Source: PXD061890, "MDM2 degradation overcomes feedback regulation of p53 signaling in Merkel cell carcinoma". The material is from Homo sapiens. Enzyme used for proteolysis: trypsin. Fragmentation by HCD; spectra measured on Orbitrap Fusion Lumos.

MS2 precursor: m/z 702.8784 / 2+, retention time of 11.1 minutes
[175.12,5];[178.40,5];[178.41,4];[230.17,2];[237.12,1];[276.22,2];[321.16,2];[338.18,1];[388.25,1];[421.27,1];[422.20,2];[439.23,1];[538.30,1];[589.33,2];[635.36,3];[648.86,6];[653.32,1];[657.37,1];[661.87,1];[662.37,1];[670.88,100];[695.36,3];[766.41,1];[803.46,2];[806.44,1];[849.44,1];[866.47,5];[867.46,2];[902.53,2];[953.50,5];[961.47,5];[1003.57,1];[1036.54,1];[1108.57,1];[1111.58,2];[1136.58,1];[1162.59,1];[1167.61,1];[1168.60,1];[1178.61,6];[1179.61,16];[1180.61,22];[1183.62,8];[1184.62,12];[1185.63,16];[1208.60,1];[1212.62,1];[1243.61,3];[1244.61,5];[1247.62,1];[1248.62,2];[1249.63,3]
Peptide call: (tmtpro)-M(ox)SNITVTYR 90%
Mods: a TMTpro tag on the N-terminus and oxidation on M1
Intensity explained: 48%
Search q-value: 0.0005
Source protein: Small nuclear ribonucleoprotein Sm D3 (SNRPD3, P62318)
Protein positions: 43-51
Species: Homo sapiens
Neutral mass: 1403.742 Da
Stretches of unproven order: none
Matched peaks: y1 175.12; y2-NH3 321.16; y2 338.18; y3-NH3 422.20; y3 439.23; y4 538.30; b3-CH4SO 589.33; b3 653.32; precursor-CH4SO^2 670.88; b4 766.41; b5-CH4SO 803.46; b5-H2O 849.44; y7 866.47; b5 867.46; b6-CH4SO 902.53; y8 953.50; b7-CH4SO 1003.57; b8-H2O 1212.62